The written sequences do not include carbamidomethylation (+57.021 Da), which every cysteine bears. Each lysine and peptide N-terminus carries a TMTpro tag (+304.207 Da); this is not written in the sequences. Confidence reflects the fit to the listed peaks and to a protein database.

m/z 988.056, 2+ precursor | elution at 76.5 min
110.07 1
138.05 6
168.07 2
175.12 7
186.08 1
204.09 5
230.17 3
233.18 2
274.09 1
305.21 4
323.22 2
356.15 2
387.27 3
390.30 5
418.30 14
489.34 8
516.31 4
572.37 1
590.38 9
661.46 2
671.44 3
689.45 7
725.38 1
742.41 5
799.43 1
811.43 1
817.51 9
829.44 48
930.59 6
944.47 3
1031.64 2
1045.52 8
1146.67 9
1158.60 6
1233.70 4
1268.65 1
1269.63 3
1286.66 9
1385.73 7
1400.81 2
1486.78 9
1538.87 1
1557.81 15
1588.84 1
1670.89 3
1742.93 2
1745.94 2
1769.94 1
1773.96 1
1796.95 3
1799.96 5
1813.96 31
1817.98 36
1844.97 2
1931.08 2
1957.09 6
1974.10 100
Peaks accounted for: 175.12 = y_1 +R; 387.27 = y_3 +IV; 516.31 = y_4 +E; 742.41 = y_6 +PE; 829.44 = y_7 +S; 944.47 = y_8 +D; 1045.52 = y_9 +T; 1158.60 = y_10 +I; 1286.66 = y_11 +Q; 1385.73 = y_12 +V; 1486.78 = y_13 +T; 1557.81 = y_14 +A; 418.30 = b_1 +L; 489.34 = b_2 +A; 590.38 = b_3 +T; 689.45 = b_4 +V; 817.51 = b_5 +Q; 930.59 = b_6 +I; 1031.64 = b_7 +T; 1146.67 = b_8 +D; 1233.70 = b_9 +S; 1588.84 = b_12 +PEE; 725.38 = y_6-NH3; 811.43 = y_7-H2O; 1268.65 = y_11-H2O; 1269.63 = y_11-NH3; 572.37 = b_3-H2O; 671.44 = b_4-H2O; 390.30 = a_1; 661.46 = a_4; 356.15 = internal PEE; 305.21 = cleaved tag
Proposed sequence: LATVQITDSPEEIVR - 99%
Molecular formula: C80[13C]7H148N20[15N]2O29
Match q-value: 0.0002
Protein's organism: Rattus norvegicus

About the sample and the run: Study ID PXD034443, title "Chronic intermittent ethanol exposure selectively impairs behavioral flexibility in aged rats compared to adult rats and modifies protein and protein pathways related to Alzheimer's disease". Species sampled: Rattus norvegicus. Experimental condition: material: hippocampus; time: aged (70 weeks old at start); tmt mix: ethanol gavage and water gavage rats; fraction: 22. The proteins underwent trypsin digestion. Analysis was carried out on Q Exactive HF.